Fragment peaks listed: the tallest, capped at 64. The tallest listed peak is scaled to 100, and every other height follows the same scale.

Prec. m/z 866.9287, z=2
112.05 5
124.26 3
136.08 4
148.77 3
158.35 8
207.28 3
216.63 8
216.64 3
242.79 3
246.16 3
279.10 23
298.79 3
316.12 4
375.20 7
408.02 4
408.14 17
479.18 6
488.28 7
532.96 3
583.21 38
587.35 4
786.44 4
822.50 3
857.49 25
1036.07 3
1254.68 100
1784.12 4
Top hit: YDEAPSNVAQAVIEAR
Certainty: 99%
PTMs: none | Formula: C74H117N21O27 | Calculated monoisotopic mass: 1731.8428 Da | Mass error: +0.0 ppm | Intensity explained: 69% | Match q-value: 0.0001 | Protein match: Elongation factor G (fusA, P0A6N0) | Position in protein: 687-702 | Organism: Escherichia coli | Measured neutral mass: 1731.843 Da | Order taken from the database: Y1-D2, P5-V8, Q10-A11, A15-R16
Identified fragments: 136.08 = imm. Y, 246.16 = y2, 279.10 = b2, 316.12 = internal DEA, 375.20 = y3, 408.14 = b3, 479.18 = b4, 488.28 = y4, 587.35 = y5, 786.44 = y7, 857.49 = y8, 1254.68 = y12

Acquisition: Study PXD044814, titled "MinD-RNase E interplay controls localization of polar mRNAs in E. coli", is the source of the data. The analysed material came from Escherichia coli. The study asks which proteins localize E. coli mRNAs to the cell poles. Polar transcripts tagged with MS2 binding sites, or an untagged binding-site control, were expressed in a minicell-producing strain. Proteins bound to MS2-GFP were pulled down from purified minicells with anti-GFP and identified by LC-MS/MS. Experimental condition: strain: chi1488 (minicell-producing); material: minicells (cell poles); extract: anti-GFP pull-down of MS2-GFP-bound RNA, on-bead tryptic digest. The digest was prepared with trypsin. Data were collected on Q Exactive Plus. Processing: isotope clusters collapsed and converted to charge 1; other peaks left as measured.